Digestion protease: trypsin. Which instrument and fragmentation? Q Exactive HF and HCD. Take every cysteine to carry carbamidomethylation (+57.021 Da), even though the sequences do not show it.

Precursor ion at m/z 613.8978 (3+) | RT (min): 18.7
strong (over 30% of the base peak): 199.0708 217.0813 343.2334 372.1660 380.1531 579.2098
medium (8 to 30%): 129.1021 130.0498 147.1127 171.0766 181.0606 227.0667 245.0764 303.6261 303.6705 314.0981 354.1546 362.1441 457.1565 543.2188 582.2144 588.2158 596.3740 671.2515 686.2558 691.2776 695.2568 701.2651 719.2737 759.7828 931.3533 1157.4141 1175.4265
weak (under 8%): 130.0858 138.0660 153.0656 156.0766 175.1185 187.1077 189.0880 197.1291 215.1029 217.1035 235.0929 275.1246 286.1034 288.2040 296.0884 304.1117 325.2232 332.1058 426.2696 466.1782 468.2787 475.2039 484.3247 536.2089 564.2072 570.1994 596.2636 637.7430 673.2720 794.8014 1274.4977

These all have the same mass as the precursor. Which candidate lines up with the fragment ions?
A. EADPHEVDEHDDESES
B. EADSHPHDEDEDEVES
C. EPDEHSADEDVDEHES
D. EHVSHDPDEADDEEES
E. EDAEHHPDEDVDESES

The peptide is EDAEHHPDEDVDESES (E).

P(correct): 99%
Peak annotations:
235.0929  y2
245.0764  b2
582.2144  b5
719.2737  b6
931.3533  b8
466.1782  b8(2+)
1175.4265  b10
588.2158  b10(2+)
1274.4977  b11
637.7430  b11(2+)
695.2568  b12(2+)
759.7828  b13(2+)
304.1117  y3-18
227.0667  b2-18
564.2072  b5-18
701.2651  b6-18
1157.4141  b10-18
579.2098  b10-18(2+)
686.2558  b12-18(2+)
217.0813  a2
691.2776  a6
314.0981  internal DES-18
332.1058  internal DES
457.1565  internal PDED
475.2039  internal AEHH
671.2515  internal PDEDVD